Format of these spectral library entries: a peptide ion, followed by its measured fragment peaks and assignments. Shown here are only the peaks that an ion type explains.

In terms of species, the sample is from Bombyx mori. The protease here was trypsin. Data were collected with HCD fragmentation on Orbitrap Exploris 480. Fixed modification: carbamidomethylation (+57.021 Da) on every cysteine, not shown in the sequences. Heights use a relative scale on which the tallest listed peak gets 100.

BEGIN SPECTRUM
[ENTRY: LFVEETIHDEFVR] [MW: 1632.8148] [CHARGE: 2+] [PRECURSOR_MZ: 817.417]
mass & RA & Annotation \\
175.119 & 27 & y1 \\
233.166 & 76 & a2 \\
261.160 & 100 & b2 \\
421.256 & 13 & y3 \\
550.299 & 37 & y4 \\
637.806 & 13 & y10 2+ \\
665.326 & 27 & y5 \\
687.340 & 23 & y11 2+ \\
802.386 & 77 & y6 \\
832.447 & 28 & b7 \\
915.474 & 37 & y7 \\
1016.518 & 47 & y8 \\
1145.566 & 47 & y9 \\
1256.584 & 12 & y10-H2O \\
1274.601 & 67 & y10 \\
1373.663 & 37 & y11 \\
END SPECTRUM
Confidence: 0.99